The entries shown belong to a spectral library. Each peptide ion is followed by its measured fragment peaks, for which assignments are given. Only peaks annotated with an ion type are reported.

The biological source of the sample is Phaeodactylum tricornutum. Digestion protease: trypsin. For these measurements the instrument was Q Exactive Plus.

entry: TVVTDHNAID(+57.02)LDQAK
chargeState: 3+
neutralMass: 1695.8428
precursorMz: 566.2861
peaks:
- [129.1025, 21, "y(1)-H2O"]
- [130.0865, 8, "y(1)-NH3"]
- [147.1129, 12, "y(1)"]
- [173.1287, 100, "a(2)"]
- [183.1127, 3, "b(2)-H2O"]
- [200.1030, 2, "internal-QA"]
- [200.1393, 2, "y(2)-H2O"]
- [201.1236, 26, "b(2)"]
- [218.1501, 8, "y(2)"]
- [229.1182, 4, "internal-LD"]
- [244.0925, 4, "internal-DQ"]
- [252.1093, 3, "internal-HN"]
- [253.0934, 3, "internal-DH"]
- [258.1449, 2, "internal-ID(+57.02)-CO"]
- [286.1404, 3, "internal-ID(+57.02)"]
- [328.1960, 5, "y(3)-H2O"]
- [329.1812, 8, "y(3)-NH3"]
- [346.2094, 6, "y(3)"]
- [357.1761, 3, "internal-AID(+57.02)"]
- [399.2266, 2, "internal-ID(+57.02)L"]
- [453.2072, 3, "internal-VTDH"]
- [461.2355, 7, "y(4)"]
- [574.3213, 6, "y(5)"]
- [591.3011, 6, "y(10)(2+)"]
- [648.8139, 4, "y(11)(2+)"]
- [690.3311, 2, "y(12)-H2O(2+)"]
- [699.3372, 7, "y(12)(2+)"]
- [739.8651, 3, "y(13)-H2O(2+)"]
- [740.3603, 3, "b(13)(2+)"]
- [746.3696, 8, "y(6)"]
- [748.8712, 14, "y(13)(2+)"]
- [859.4536, 4, "y(7)"]
- [930.4922, 6, "y(8)"]
- [1044.5353, 6, "y(9)"]
Conf.: 90%